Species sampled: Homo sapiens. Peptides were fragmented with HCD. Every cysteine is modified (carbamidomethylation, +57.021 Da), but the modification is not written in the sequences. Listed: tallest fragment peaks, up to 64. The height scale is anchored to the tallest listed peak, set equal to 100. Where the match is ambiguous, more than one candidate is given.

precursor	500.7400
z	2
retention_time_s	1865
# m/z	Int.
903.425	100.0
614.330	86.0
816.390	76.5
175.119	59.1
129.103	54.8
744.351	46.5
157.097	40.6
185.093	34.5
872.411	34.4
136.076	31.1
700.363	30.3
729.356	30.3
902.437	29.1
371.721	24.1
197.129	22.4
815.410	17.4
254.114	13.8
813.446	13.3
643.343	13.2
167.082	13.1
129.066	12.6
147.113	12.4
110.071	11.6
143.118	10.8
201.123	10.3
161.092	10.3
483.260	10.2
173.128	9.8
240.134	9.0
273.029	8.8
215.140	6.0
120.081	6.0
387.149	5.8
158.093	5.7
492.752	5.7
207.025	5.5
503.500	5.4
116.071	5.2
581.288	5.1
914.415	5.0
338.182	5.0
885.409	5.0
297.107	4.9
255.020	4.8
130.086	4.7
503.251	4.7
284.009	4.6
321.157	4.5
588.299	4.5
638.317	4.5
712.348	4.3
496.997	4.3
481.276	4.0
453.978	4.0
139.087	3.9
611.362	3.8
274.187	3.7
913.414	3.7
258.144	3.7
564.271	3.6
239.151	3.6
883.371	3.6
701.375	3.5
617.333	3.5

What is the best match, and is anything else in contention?
PSSN(deam)LYYR
Estimated confidence: 0.99

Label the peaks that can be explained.
y7: 903.425
y4: 614.330
y6: 816.390
y1: 175.119
a2: 157.097
b2: 185.093
immonium Y: 136.076
y5: 729.356
b3-H2O: 254.114
b2-H2O: 167.082
b4: 387.149
y1-NH3: 158.093
y2: 338.182
y7-H2O: 885.409
y2-NH3: 321.157